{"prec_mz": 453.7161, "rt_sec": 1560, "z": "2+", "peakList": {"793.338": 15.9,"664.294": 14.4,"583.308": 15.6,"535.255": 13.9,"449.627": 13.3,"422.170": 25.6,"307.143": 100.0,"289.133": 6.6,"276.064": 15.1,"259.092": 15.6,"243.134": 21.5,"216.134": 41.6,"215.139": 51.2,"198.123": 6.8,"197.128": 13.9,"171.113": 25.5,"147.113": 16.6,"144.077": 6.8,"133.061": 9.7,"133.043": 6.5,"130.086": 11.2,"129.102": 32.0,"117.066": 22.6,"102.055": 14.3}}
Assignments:
147.113  y1 +K
307.143  y2 +C[+57.0215]
422.170  y3 +D
535.255  y4 +I
664.294  y5 +E
793.338  y6 +E
243.134  b2 +IE
129.102  y1-H2O
130.086  y1-NH3
289.133  y2-H2O
215.139  a2
259.092  internal EE
276.064  internal DC[+57.0215]
102.055  E immonium
133.043  C(cam) immonium
Best hit: IEEIDC[+57.0215]K (0.99)
Mods: carbamidomethylation on C6
Molecular formula: C37H63N9O15S
Monoisotopic mass: 905.4164 Da
Precursor mass error: +1.3 ppm
Bond coverage: 6 of 6
Organism: Equus caballus
Observed mass: 905.418 Da
Order taken from the database: none

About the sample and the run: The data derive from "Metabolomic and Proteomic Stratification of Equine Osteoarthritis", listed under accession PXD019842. The sample under study is from Equus caballus. Recorded for this sample: material: synovial fluid; extract: ProteoMiner depleted. The proteins had been digested by trypsin. Note that the instrument was Q Exactive.